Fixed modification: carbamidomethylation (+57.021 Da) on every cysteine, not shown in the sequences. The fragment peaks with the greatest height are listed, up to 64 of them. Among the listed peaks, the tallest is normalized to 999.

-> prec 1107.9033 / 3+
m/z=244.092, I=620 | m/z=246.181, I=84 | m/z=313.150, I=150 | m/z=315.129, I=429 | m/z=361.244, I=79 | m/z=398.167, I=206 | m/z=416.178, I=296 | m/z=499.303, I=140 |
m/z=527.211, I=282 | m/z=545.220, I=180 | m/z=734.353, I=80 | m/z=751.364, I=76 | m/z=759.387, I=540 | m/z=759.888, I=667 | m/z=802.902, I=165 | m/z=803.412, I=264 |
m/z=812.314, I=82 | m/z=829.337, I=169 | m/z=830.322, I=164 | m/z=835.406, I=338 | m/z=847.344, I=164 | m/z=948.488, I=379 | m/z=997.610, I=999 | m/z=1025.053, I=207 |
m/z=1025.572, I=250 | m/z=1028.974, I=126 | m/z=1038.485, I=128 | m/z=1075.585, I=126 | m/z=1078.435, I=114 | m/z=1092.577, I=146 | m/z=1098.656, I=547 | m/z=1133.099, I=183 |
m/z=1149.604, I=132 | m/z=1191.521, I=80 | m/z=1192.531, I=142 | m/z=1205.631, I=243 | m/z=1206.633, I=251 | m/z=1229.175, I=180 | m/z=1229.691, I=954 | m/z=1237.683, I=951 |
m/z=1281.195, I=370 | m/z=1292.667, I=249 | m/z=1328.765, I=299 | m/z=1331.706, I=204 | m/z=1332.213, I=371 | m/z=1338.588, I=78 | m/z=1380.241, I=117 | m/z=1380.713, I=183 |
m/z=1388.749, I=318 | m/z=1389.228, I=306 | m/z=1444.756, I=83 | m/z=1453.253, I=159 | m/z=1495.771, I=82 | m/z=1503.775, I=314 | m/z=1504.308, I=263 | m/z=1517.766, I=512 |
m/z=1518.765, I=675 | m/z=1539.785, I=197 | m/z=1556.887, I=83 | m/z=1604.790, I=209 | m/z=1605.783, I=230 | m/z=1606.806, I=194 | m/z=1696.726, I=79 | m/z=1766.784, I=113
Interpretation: DQATENTSPLNTPHTSANLVMTPQGQLLTLK picked at isotope +1 [90%]
Molecular formula: C141H234N40O50S
Protein match: MAX gene-associated protein (MGA, Q8IWI9)
Residues: 2578-2608
Neutral mass: 3320.688 Da (M+1 peak)
Peak assignments:
m/z 244.092: b(2)
m/z 313.150: int NTP
m/z 315.129: b(3)
m/z 361.244: y(3)
m/z 398.167: b(4)-18
m/z 416.178: b(4)
m/z 499.303: y(9)^2
m/z 527.211: b(5)-18
m/z 545.220: b(5)
m/z 829.337: b(8)-18
m/z 830.322: b(8)-17
m/z 847.344: b(8)
m/z 997.610: y(9)
m/z 1025.053: y(19)^2
m/z 1075.585: y(20)^2
m/z 1098.656: y(10)
m/z 1229.175: y(23)-17^2
m/z 1229.691: y(11)
m/z 1237.683: y(23)^2
m/z 1281.195: y(24)^2
m/z 1328.765: y(12)
m/z 1331.706: y(25)^2
m/z 1332.213: y(25)^2+i
m/z 1380.241: y(26)-17^2
m/z 1388.749: y(26)^2
m/z 1444.756: y(27)-17^2
m/z 1453.253: y(27)^2
m/z 1503.775: y(28)^2

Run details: Material from Homo sapiens was analysed. Sample details: strain: U2OS; treatment: hydroxyurea; time: 2 h; extract: His10-SUMO-2 conjugate purification (denaturing). The enzyme used for digestion was trypsin. Precursor fragmentation: HCD.